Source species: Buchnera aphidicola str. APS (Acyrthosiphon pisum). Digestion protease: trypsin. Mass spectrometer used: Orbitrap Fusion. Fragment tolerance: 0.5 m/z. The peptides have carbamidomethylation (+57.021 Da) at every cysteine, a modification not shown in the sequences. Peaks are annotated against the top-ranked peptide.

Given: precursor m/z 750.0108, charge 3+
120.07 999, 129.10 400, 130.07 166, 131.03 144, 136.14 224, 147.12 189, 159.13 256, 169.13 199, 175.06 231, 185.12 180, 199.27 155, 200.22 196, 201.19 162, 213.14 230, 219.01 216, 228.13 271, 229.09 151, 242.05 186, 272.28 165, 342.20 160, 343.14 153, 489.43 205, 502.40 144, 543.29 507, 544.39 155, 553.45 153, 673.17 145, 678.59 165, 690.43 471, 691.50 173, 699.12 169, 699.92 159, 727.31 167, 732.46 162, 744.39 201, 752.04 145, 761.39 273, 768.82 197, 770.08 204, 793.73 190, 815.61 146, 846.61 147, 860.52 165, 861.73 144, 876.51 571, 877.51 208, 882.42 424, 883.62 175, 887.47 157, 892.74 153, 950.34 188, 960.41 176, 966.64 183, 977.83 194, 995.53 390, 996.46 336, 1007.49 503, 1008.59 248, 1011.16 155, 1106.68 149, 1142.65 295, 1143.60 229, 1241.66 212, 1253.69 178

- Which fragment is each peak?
  m/z 175.06: y1 +R
m/z 200.22: y3^2+ +AH[+15.9949]
m/z 543.29: y5 +GS
m/z 272.28: y5^2+
m/z 690.43: y6 +F
m/z 761.39: y7 +A
m/z 876.51: y8 +D
m/z 1007.49: y9 +M
m/z 1106.68: y10 +V
m/z 1253.69: y11 +F
m/z 882.42: b7
m/z 995.53: b8 +I
m/z 1142.65: b9 +F
m/z 1241.66: b10 +V
m/z 120.07: imm(F)
m/z 136.14: imm(Y)
m/z 544.39: y5 isotope
m/z 691.50: y6 isotope
m/z 877.51: y8 isotope
m/z 883.62: b7 isotope
m/z 1008.59: y9 isotope
m/z 1143.60: b9 isotope

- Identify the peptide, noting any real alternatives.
  #1 KYSDLCDIFVMDAFGSAH[+15.9949]R | 99%

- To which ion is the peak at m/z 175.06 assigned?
  The peak at m/z 175.06 belongs to y1, i.e. the last residue (R), charge 1+.

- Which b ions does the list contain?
  b7, b8, b9 and b10.

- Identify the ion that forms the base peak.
  Assignment for m/z 120.07: imm(F), i.e. the immonium ion of phenylalanine.

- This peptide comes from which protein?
  Phosphoglycerate kinase (pgk, P57525), residues 129 to 147.